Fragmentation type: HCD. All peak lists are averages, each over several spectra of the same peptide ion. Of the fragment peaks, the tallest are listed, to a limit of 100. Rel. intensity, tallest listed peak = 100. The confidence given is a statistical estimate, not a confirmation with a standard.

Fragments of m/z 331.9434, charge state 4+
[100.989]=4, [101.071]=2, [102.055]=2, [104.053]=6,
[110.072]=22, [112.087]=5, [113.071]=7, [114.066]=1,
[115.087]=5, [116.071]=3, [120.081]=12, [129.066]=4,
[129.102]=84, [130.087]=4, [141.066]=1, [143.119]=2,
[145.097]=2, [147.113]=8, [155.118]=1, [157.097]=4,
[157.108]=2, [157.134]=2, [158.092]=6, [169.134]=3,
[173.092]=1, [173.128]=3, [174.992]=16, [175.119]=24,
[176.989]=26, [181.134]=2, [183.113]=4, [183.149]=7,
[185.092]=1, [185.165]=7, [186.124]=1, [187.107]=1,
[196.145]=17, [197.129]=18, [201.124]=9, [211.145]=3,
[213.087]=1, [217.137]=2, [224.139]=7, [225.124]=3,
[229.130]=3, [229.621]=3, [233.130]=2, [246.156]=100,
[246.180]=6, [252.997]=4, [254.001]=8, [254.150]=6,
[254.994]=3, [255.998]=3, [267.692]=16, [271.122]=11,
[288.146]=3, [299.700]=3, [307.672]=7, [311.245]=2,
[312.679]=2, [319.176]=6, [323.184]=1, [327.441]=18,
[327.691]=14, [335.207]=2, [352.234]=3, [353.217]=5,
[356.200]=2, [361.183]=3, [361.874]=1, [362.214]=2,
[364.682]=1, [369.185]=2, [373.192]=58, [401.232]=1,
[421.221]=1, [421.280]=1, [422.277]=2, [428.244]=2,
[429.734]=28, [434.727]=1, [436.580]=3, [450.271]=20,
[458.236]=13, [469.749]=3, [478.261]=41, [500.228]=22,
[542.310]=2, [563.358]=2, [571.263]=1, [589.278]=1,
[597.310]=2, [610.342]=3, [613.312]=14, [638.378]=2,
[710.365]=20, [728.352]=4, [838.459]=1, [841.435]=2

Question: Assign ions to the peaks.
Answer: {"175.119": "y(1) +R", "246.156": "y(2) +A", "361.183": "y(3) +D", "458.236": "y(4) +P", "229.621": "y(4)^2+", "307.672": "y(5)^2+ +R", "373.192": "y(6)^2+ +M", "429.734": "y(7)^2+ +L", "478.261": "y(8)^2+ +P", "319.176": "y(8)^3+", "542.310": "y(9)^2+ +K", "361.874": "y(9)^3+", "157.108": "y(1)-H2O", "158.092": "y(1)-NH3", "229.130": "y(2)-NH3", "597.310": "y(5)-NH3", "728.352": "y(6)-NH3", "364.682": "y(6)-NH3^2+", "841.435": "y(7)-NH3", "421.221": "y(7)-NH3^2+", "469.749": "y(8)-NH3^2+", "224.139": "b(2)-H2O", "225.124": "b(2)-NH3", "352.234": "b(3)-H2O", "353.217": "b(3)-NH3", "450.271": "b(4)-NH3", "563.358": "b(5)-NH3", "101.071": "a(1)", "327.441": "precursor-H2O^4+", "327.691": "precursor-NH3^4+", "183.149": "internal PL-CO", "185.092": "internal PD-CO", "211.145": "internal PL", "213.087": "internal PD", "288.146": "internal MR", "369.185": "internal RPD", "401.232": "internal LMR", "500.228": "internal MRPD", "710.365": "internal PLMRPD", "104.053": "imm. M", "112.087": "imm. R-NH3"}

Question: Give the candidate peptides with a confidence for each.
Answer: QIKPLMRPDAR
Posterior probability: 0.99
Next best: none in contention

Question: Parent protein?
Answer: Glycerol-3-phosphate dehydrogenase [NAD(P)+] (gpsA, P0A6S7), residues 94 to 104.

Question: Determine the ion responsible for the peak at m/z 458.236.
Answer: Peak at m/z 458.236, assigned y(4): the last 4 residues (PDAR), charge 1+.

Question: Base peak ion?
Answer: At m/z 246.156 the ion is y(2), which denotes the last 2 residues (AR), charge 1+.

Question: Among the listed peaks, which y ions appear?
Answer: y1, y2, y3, y4, y5, y6, y7, y8 and y9.